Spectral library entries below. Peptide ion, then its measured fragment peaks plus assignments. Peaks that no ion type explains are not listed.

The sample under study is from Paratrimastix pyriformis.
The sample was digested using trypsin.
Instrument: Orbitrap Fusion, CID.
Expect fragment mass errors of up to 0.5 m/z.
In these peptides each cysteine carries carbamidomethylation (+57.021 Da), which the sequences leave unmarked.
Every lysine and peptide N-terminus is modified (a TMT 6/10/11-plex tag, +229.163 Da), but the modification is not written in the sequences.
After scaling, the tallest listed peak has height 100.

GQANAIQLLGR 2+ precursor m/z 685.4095
m=232.21 h=6 "y(2)+"
m=287.26 h=9 "b(1)+"
m=328.19 h=6 "y(3)-NH3+"
m=345.30 h=6 "y(3)+"
m=387.33 h=9 "a(2)+"
m=415.32 h=18 "b(2)+"
m=441.24 h=5 "y(4)-NH3+"
m=458.40 h=16 "y(4)+ or a(3)+"
m=486.31 h=10 "b(3)+"
m=568.39 h=6 "y(5)-H2O+"
m=586.33 h=15 "y(5)+"
m=600.26 h=19 "b(4)+"
m=643.43 h=9 "a(5)+"
m=671.30 h=57 "b(5)+"
m=672.31 h=8 "b(5)+ isotope"
m=676.68 h=100 "p-H2O++"
m=699.45 h=14 "y(6)+"
m=756.56 h=5 "a(6)+"
m=770.44 h=9 "y(7)+"
m=784.49 h=39 "b(6)+"
m=884.49 h=16 "y(8)+"
m=912.53 h=49 "b(7)+"
m=955.66 h=24 "y(9)+"
m=1008.55 h=43 "b(8)-NH3+"
m=1025.60 h=21 "b(8)+"
m=1026.42 h=5 "b(8)+ isotope"
m=1083.86 h=9 "y(10)+"
m=1138.84 h=14 "b(9)+"
m=1195.77 h=15 "b(10)+"
ID confidence: 99%

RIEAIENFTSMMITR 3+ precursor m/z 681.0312
m=276.27 h=4 "y(2)+"
m=314.78 h=17 "b(3)++"
m=350.30 h=15 "b(4)++"
m=371.42 h=6 "y(3)-H2O+"
m=389.30 h=10 "y(3)+"
m=406.79 h=15 "b(5)++"
m=471.36 h=71 "a(2)+ or b(6)++"
m=528.35 h=92 "b(7)++"
m=601.91 h=54 "b(8)++"
m=611.36 h=11 "b(3)-NH3+"
m=628.33 h=7 "b(3)+"
m=643.47 h=26 "b(9)-H2O++"
m=651.28 h=24 "y(5)+"
m=652.36 h=36 "b(9)++"
m=671.91 h=5 "y(11)++"
m=675.21 h=59 "p-H2O+++"
m=686.92 h=16 "b(10)-H2O++"
m=695.89 h=17 "b(10)++"
m=699.41 h=8 "b(4)+"
m=738.46 h=86 "y(6)+"
m=752.47 h=21 "b(11)-H2O++"
m=761.55 h=22 "b(11)++"
m=795.49 h=13 "b(5)-NH3+"
m=812.69 h=16 "b(5)+"
m=826.96 h=36 "b(12)++"
m=839.49 h=100 "y(7)+"
m=883.36 h=13 "b(13)++"
m=924.68 h=9 "b(6)-NH3+"
m=934.41 h=8 "b(14)++"
m=941.67 h=19 "b(6)+"
m=986.53 h=34 "y(8)+"
m=1038.58 h=5 "b(7)-NH3+"
m=1055.63 h=19 "b(7)+"
m=1056.56 h=4 "b(7)+ isotope"
m=1202.72 h=4 "b(8)+"
m=1212.70 h=5 "y(10)-NH3+"
m=1229.68 h=8 "y(10)+"
m=1413.88 h=4 "y(12)+"
ID confidence: 99%